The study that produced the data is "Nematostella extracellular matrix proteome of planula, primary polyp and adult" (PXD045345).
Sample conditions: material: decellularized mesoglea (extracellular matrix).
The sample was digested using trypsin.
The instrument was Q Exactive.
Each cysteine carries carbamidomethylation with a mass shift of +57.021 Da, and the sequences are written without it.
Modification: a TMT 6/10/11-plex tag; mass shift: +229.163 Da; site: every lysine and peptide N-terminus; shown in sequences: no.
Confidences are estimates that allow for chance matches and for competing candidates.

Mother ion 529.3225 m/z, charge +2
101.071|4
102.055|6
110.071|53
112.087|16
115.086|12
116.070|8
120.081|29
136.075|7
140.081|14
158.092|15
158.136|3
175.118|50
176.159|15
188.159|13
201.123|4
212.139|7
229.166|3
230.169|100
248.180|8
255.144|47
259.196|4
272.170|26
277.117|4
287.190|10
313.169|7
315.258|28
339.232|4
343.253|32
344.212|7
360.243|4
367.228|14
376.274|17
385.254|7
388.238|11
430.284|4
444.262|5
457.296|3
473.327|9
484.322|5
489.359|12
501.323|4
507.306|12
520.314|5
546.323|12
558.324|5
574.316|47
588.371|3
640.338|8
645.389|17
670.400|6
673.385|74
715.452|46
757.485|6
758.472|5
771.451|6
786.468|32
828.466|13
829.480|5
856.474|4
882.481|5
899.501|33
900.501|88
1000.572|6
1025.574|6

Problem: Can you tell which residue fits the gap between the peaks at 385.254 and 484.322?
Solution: With a residue mass of 99.068, valine (V) matches the gap of 99.068.

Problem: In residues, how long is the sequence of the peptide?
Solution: Its length is 7 residues.

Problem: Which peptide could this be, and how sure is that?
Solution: GTWVLPR (prob. 99%)

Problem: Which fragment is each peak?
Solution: Imm-R-NH3 (112.087); y1-NH3 (158.092); y1 (175.118); tag ion (230.169); y2-NH3 (255.144); a1 (259.196); y2 (272.170); b1 (287.190); a2 (360.243); y3 (385.254); b2 (388.238); y4 (484.322); prec-H2O^2+ (520.314); a3 (546.323); b3 (574.316); a4 (645.389); y5 (670.400); b4 (673.385); a5 (758.472); y6 (771.451); b5 (786.468)

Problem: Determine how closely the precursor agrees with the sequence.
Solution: From the calculated m/z, 529.3214, an error of +2.0 ppm follows.

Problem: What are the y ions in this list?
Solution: y1, y2, y3, y4, y5 and y6.

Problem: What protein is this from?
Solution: Flavin-containing monooxygenase (NEMVEDRAFT_v1g185021, A7S2Z9), residues 215 to 221.